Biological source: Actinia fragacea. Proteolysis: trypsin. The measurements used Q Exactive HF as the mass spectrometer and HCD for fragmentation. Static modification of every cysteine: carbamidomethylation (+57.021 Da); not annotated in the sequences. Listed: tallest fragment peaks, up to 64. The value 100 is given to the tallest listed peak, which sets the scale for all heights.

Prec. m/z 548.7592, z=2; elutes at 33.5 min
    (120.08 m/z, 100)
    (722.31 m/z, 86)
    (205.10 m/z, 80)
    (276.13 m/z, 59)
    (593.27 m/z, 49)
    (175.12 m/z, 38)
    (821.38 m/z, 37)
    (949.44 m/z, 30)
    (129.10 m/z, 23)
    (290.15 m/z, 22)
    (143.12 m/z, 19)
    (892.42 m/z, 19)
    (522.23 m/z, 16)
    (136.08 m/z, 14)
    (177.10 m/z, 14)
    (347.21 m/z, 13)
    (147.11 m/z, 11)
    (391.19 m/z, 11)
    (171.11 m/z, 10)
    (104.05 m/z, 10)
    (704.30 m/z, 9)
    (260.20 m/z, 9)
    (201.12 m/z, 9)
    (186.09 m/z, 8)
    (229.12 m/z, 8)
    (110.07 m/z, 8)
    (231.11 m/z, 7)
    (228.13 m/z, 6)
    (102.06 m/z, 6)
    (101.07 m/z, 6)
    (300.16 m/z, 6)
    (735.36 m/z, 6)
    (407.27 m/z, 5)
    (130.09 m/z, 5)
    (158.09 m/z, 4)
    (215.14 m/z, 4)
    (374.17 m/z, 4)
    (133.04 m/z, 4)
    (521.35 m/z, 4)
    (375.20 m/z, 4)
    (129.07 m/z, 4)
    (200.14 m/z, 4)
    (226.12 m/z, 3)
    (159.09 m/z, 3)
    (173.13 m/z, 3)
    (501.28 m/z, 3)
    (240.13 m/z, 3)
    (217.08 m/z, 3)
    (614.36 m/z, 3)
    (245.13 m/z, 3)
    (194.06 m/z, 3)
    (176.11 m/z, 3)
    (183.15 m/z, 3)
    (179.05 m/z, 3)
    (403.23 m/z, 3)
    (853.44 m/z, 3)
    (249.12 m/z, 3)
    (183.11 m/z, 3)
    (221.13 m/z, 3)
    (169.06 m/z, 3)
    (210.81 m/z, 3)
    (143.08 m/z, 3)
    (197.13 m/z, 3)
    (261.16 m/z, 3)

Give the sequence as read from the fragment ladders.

The precursor at m/z 548.7592 with charge 2+ has a neutral mass of 1095.504 Da.

y series, C-terminal residue first, counted from water plus a proton (19.018):
y1 175.12: +156.10 = R
y2 290.15: +115.03 = D
y3 391.19: +101.04 = T
y4 522.23: +131.04 = M
y5 593.27: +71.04 = A
y6 722.31: +129.04 = E
y7 821.38: +99.07 = V
y8 892.42: +71.04 = A
y9 949.44: +57.02 = G
Step from the final y ion to the whole peptide (MH+): 147.07 = F

Here is the b series, read from the N-terminus and starting from a proton (1.007):
b2 205.10: +204.09 = a gap consistent with F + G
b3 276.13: +71.03 = A
b4 375.20: +99.07 = V

We match the spectrum to FGAVEAMTDR, calculated mass 1095.502 Da.

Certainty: 0.99
Peak assignments: y1 (175.12); y2 (290.15); y3 (391.19); y4 (522.23); y5 (593.27); y6 (722.31); y7 (821.38); y8 (892.42); y9 (949.44); b2 (205.10); b3 (276.13); b4 (375.20); y1-NH3 (158.09); y3-NH3 (374.17); y6-H2O (704.30); a2 (177.10); a4 (347.21); int. GA-CO (101.07); int. GA (129.07); int. AV-CO (143.12); int. AV (171.11); int. VE-CO (201.12); int. TD (217.08); int. GAV (228.13); int. VE (229.12); int. AVE (300.16); immonium E (102.06); immonium M (104.05); immonium F (120.08)